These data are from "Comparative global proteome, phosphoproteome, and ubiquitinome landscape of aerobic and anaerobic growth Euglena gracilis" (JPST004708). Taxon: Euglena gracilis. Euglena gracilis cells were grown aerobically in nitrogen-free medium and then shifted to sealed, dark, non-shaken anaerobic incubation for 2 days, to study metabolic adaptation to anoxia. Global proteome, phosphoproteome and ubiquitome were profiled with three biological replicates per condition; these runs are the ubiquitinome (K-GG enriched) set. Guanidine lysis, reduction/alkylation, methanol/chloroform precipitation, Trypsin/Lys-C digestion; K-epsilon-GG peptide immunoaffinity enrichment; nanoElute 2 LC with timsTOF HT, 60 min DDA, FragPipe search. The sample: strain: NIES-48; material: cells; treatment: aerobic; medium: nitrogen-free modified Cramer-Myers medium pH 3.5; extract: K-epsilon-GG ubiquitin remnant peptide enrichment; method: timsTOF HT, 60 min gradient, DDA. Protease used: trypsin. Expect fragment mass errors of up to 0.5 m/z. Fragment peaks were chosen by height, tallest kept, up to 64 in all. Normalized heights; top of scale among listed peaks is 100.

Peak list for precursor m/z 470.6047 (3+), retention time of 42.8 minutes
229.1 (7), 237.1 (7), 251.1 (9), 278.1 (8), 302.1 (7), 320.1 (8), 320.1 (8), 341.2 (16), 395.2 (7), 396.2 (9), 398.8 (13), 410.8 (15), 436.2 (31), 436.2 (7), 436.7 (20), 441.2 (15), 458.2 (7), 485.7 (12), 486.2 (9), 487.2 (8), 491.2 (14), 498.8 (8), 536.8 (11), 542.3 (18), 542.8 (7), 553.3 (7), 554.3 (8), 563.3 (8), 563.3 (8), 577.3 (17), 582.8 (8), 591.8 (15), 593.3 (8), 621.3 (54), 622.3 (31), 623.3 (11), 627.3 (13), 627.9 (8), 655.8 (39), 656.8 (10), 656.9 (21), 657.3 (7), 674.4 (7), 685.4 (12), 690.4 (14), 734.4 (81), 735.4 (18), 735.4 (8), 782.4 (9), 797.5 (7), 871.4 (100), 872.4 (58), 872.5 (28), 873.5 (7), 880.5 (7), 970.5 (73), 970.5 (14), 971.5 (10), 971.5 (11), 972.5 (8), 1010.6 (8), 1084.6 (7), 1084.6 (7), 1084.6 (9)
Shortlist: {"VGAVLVHLYRPW": "99%"}
Modified residues: none
Elemental formula: C69H104N18O14
Theoretical neutral mass: 1408.7979 Da
Precursor error: -4.0 ppm
Bonds covered: 10 of 11
Observed mass: 1408.792 Da
Peptide ends: one end was not made by the enzyme
Order not fixed by the main ion series: P11-W12
Fragment annotation: y2 at 302.1, y3 at 458.2, y4 at 621.3, y5 at 734.4, y6 at 871.4, y6^2+ at 436.2, y7 at 970.5, y7^2+ at 485.7, y8^2+ at 542.3, y9^2+ at 591.8, y10^2+ at 627.3, y11^2+ at 655.8, b8^2+ at 395.2, y3-NH3 at 441.2, y5 isotope at 735.4, y6 isotope at 872.4